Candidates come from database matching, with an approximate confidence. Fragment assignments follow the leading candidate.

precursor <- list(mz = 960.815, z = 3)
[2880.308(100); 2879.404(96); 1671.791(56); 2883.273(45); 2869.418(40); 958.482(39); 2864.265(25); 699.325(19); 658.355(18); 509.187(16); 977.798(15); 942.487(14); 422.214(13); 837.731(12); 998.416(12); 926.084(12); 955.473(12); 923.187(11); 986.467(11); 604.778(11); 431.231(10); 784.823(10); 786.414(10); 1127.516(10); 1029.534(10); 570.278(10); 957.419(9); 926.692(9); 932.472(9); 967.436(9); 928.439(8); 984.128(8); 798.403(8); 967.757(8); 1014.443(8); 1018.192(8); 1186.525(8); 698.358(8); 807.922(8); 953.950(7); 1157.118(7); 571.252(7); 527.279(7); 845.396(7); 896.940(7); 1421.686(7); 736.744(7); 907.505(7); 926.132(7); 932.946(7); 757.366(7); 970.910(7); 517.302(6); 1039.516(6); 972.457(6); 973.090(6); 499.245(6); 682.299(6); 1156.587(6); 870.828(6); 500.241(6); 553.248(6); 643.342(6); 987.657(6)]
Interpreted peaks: 431.23 = y3 +QQR, 658.36 = y5 +NI, 786.41 = y6 +Q, 1029.53 = y9 +ATA, 1671.79 = y15, 499.25 = b5, 570.28 = b6 +A, 699.33 = b7 +E, 682.30 = b7-17
Top candidate: DVVANAEGQVIIGEVNQDATAQNIQQR
Confidence: 0.90
Close rivals: -
PTMs: none
Formula: C119H198N38O45
Theoretical neutral mass: 2879.4373 Da
Backbone bonds with an ion: 8 of 26
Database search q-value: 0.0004
Observed mass: 2879.423 Da

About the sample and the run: The proteins had been digested by trypsin.